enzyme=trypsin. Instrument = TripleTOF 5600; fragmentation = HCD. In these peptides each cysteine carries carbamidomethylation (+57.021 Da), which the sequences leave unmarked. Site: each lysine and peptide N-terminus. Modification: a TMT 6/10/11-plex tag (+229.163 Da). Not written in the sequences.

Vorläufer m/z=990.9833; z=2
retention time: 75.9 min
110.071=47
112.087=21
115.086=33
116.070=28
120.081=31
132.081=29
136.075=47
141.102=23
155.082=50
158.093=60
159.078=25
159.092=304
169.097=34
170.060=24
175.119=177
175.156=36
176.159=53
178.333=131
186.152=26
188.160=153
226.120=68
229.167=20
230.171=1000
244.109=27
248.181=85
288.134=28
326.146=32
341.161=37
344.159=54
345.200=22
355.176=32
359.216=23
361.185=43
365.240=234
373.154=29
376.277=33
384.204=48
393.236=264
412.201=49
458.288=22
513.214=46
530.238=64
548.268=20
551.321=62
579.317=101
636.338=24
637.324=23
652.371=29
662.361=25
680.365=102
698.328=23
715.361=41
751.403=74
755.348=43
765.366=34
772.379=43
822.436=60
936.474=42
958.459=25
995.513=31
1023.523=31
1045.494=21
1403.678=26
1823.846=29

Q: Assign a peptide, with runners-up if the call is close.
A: {"YWTAANSWGPAWGER": 0.99}

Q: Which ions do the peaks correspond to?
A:
175.119	y1
361.185	y3
715.361	y6
772.379	y7
958.459	y8
1045.494	y9
393.236	b1
579.317	b2
680.365	b3
751.403	b4
822.436	b5
1023.523	b7
158.093	y1-NH3
344.159	y3-NH3
530.238	y4-NH3
698.328	y6-NH3
755.348	y7-NH3
365.240	a1
551.321	a2
652.371	a3
141.102	internal-PA-CO
155.082	internal-GP
169.097	internal-PA
226.120	internal-GPA
244.109	internal-WG
288.134	internal-WT
341.161	internal-WGP
355.176	internal-PAW
373.154	internal-WGE
412.201	internal-WGPA
112.087	immonium R-NH3
136.075	immonium Y
159.092	immonium W
230.171	cleaved tag

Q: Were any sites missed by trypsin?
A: None.

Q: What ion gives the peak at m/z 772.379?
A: The peak at m/z 772.379 is assigned to y7, which represents the last 7 residues (GPAWGER), charge 1+.

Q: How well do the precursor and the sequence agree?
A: Taking 990.9813 as the calculated m/z, the error equals +2.0 ppm.